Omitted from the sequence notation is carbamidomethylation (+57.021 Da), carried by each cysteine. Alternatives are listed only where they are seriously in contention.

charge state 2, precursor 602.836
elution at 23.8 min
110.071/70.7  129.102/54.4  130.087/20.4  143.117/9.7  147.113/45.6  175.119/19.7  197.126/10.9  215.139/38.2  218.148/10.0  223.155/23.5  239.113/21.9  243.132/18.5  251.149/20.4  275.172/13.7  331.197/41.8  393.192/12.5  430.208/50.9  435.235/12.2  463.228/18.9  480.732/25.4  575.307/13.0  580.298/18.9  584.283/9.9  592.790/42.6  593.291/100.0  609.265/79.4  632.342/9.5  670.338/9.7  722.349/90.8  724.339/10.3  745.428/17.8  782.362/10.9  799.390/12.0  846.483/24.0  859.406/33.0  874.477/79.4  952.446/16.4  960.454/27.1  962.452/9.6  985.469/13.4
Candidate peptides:
* YRAQLLEPSK [0.90]
Formula: C54H89N15O16
Matched intensity: 24%
Backbone bonds with an ion: 3 of 9
Fragment assignments: b7 (874.477), y1-H2O (129.102), y1 (147.113), y3 (331.197), a7 (846.483), y1-NH3 (130.087), b6 (745.428)
Likely co-fragmented peptide: ELTHLSEMSR, 2+, precursor 601.80. Ions: y1 (175.119), b2 (243.132), y3 (393.192), y5 (609.265), y6 (722.349), y7 (859.406), y8 (960.454)

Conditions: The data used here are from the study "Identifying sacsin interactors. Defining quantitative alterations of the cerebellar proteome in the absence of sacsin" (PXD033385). The study covers Homo sapiens and Mus musculus. Sample conditions: strain: C57BL/6; material: cerebellum; genotype: wild type; extract: whole tissue lysate (8 M urea); method: Orbitrap Exploris 480. Cleavage enzyme: trypsin. The method of fragmentation was HCD.